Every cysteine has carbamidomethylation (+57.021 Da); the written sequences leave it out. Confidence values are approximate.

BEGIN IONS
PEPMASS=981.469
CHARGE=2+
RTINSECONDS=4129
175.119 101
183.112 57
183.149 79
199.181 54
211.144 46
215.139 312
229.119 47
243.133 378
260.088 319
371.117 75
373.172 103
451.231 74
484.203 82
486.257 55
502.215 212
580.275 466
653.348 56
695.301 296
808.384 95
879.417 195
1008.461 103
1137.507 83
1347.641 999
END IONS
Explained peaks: 175.12 is y1; 183.15 is internal LP-CO; 211.14 is internal LP; 215.14 is a2; 229.12 is internal DL; 243.13 is b2; 260.09 is internal SGD; 373.17 is internal SGDL; 451.23 is y3; 484.20 is b5-H2O; 502.22 is b5; 580.28 is y4; 653.35 is internal PLEEAL; 695.30 is y5; 808.38 is y6; 879.42 is y7; 1008.46 is y8; 1137.51 is y9; 1347.64 is y11
Shortlist:
1) LESGDLPLEEALN(+0.98)EFER (0.99)
PTMs: deamidation on N13 | Formula: C85H132N20O33 | Share of listed intensity explained: 94% | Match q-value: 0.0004 | From protein: Exodeoxyribonuclease 7 small subunit (xseB, P0A8H1) | Location: 25-41 | Species: Escherichia coli | Observed mass: 1960.923 Da

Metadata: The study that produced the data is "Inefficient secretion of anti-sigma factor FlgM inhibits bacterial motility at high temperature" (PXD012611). Sampled organism(s): Escherichia coli. Sample details: run type: fraction series; material: cells; pool: peptides of all growth temperatures (37°C and 42°C); extract: high pH reversed-phase peptide fraction. Digestion: trypsin. Instrument used: Q Exactive.